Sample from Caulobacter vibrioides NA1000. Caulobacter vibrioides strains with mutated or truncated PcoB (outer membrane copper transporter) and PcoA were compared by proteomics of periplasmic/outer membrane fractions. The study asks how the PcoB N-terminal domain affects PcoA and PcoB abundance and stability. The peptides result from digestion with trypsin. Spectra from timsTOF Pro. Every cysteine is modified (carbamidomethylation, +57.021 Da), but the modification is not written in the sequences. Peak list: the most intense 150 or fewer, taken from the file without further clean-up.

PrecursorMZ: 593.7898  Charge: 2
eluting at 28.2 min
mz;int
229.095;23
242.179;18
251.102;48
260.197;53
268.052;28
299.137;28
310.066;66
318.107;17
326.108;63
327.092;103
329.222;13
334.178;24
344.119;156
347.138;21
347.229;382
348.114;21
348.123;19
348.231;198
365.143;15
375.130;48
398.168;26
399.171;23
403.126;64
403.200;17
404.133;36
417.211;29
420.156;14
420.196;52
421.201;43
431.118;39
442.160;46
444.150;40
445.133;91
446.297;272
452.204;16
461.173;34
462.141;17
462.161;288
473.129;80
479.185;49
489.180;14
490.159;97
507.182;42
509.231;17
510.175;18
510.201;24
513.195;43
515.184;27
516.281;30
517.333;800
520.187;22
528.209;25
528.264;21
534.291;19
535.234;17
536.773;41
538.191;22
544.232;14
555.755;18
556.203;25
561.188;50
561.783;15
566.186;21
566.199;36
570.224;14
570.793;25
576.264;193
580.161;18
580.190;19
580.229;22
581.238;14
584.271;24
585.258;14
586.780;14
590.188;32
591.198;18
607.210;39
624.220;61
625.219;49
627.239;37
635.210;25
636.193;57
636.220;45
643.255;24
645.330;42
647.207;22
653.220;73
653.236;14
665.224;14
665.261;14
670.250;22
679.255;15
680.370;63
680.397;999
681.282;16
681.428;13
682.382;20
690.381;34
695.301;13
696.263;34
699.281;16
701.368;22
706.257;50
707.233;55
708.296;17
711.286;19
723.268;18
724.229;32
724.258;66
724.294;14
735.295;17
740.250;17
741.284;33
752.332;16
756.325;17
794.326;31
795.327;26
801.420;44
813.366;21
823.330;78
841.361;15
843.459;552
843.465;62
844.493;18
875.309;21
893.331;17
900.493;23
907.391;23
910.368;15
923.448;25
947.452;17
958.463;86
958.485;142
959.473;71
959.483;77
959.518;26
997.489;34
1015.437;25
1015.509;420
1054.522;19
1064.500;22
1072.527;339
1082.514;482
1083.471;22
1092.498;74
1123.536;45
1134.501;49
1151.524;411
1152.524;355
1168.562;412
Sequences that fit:
#1 NGGDYYAVSLK	almost certain, 99%
Chemical formula: C53H79N13O18
Precursor error: -1.3 ppm
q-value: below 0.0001
Residues whose order the peaks leave open: L10-K11
What each peak is: b3 229.095; y2 260.197; b4-H2O 326.108; b4-NH3 327.092; y3-H2O 329.222; internal-YAV 334.178; b4 344.119; y3 347.229; y3 iso1 348.231; internal-YYA 398.168; internal-DYY 442.160; y4 446.297; a5 479.185; b5-NH3 490.159; b5 507.182; internal-DYYA 513.195; y5 517.333; y10++ 536.773; b6-NH3 653.220; b6 670.250; y6 680.397; b7-H2O 723.268; b7-NH3 724.258; b7 741.284; b8-NH3 823.330; y7 843.459; y8 958.485; y8 iso1 959.483; y9-H2O 997.489; y9 1015.509; y10-H2O 1054.522; y10 1072.527